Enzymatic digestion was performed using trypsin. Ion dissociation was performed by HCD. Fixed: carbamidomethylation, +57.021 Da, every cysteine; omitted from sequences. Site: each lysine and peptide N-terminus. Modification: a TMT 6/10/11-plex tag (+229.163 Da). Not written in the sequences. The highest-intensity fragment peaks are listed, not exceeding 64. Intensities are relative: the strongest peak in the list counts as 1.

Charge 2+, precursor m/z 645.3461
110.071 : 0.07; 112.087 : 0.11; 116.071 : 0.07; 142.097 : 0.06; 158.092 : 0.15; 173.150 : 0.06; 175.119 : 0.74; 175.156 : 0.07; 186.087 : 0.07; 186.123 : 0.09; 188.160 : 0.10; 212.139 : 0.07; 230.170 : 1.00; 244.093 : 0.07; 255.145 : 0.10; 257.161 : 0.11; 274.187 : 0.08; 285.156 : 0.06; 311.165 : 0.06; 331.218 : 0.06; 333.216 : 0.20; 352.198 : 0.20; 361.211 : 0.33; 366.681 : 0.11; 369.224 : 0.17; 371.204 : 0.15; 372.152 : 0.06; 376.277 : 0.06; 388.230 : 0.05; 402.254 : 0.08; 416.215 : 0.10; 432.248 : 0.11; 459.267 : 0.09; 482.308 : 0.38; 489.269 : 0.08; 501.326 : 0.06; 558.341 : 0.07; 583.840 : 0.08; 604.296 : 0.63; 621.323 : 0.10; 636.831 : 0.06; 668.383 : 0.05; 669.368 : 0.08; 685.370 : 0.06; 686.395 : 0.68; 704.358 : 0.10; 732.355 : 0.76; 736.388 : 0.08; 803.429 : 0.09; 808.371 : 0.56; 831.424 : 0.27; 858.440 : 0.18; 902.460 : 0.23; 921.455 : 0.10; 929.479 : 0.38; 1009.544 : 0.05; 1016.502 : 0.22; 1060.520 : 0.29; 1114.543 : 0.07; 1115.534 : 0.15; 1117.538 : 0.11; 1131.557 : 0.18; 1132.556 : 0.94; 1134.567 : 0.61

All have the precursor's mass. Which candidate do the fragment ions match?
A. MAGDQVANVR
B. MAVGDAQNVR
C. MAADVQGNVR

Candidate A, MAGDQVANVR.

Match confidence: confident, 99%
Peaks accounted for:
immonium R-17 112.09
y1-17 158.09
y1 175.12
int. AN 186.09
whole tag 230.17
int. DQ 244.09
y2-17 257.16
y2 274.19
int. VAN 285.16
a1 333.22
b1 361.21
y3-17 371.20
int. AGDQ 372.15
y3 388.23
b2 432.25
y4 459.27
b3 489.27
y5 558.34
b4 604.30
precursor-17^2+ 636.83
y6-17 669.37
y6 686.40
a5 704.36
b5 732.36
a6 803.43
b6 831.42
y8 858.44
b7 902.46
y9 929.48
b8 1016.50